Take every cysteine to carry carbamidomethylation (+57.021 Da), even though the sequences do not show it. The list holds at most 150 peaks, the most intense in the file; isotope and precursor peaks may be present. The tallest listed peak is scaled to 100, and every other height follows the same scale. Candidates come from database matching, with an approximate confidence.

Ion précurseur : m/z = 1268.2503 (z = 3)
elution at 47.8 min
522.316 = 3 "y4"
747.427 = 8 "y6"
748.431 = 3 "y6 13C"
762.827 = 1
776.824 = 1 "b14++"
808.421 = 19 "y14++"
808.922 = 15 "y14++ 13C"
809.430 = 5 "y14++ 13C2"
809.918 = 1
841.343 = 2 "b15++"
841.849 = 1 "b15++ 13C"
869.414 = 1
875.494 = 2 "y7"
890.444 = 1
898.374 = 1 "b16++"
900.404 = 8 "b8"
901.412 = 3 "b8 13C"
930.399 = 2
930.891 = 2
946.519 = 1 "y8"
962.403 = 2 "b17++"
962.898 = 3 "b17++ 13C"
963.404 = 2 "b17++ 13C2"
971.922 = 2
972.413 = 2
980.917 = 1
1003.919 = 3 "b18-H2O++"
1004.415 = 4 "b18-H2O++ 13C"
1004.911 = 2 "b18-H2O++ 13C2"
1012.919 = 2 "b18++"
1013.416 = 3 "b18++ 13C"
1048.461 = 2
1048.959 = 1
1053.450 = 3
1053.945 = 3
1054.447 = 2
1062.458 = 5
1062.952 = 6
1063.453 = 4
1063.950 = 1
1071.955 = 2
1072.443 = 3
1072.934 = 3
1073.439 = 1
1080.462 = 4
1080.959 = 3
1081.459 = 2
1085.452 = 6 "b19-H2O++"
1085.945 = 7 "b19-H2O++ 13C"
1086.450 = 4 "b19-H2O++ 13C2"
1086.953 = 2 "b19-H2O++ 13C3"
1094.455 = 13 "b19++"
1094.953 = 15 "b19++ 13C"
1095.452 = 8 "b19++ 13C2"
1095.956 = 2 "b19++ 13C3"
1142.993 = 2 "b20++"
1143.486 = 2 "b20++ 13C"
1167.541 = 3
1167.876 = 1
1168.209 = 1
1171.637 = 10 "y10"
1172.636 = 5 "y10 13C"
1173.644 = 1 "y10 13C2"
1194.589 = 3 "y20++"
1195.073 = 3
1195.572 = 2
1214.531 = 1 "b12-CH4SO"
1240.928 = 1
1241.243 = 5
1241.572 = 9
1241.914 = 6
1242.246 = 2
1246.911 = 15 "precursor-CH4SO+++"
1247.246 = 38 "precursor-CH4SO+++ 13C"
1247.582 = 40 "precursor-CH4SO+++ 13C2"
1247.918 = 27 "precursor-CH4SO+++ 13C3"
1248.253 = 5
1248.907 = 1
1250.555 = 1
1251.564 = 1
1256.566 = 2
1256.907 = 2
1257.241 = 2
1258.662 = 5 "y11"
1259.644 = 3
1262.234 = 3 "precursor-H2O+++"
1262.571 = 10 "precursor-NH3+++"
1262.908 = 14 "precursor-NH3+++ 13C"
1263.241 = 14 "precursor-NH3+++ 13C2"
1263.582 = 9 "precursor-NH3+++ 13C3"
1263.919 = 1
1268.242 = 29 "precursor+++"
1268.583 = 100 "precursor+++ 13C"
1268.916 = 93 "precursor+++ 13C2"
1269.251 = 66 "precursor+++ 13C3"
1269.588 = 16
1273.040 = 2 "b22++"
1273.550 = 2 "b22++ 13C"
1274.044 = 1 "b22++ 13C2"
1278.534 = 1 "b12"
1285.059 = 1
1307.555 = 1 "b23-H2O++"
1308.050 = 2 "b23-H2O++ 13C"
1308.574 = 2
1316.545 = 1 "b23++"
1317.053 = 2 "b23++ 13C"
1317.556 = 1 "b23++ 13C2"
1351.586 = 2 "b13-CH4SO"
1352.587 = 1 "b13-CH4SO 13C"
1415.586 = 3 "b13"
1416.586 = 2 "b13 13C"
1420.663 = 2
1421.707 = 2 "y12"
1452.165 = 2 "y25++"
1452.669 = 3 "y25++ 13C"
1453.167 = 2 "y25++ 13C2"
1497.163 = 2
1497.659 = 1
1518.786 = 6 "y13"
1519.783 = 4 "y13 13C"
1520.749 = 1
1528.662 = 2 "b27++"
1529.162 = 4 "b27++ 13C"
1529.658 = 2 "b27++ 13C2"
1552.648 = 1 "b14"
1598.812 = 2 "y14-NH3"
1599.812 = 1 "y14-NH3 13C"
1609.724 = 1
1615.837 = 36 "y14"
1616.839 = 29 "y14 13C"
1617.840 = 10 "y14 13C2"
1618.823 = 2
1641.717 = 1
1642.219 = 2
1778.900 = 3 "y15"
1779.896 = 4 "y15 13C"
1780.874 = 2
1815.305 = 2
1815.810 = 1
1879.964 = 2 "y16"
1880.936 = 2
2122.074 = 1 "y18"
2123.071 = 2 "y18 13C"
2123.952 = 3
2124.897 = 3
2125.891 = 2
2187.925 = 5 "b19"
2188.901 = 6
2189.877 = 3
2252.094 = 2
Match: SSEPVREDSSGM(ox)HHENQTYPPYSPQAQPQPIHR
Estimated probability: 0.99
Molecular formula: C161H240N50O56S; Backbone bonds with an ion: 17 of 32; Precursor neutral mass: 3801.729 Da; Order not fixed by the main ion series: S1-D8, S9-M12, P24-Q25, P28-Q29, P30-R33

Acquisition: Derived from Homo sapiens. Experimental condition: material: anti-Flag immunoprecipitate from whole-cell lysate; extract: Flag affinity pull-down, SDS-PAGE gel bands. The digesting enzyme was trypsin. Acquisition: HCD on Q Exactive HF.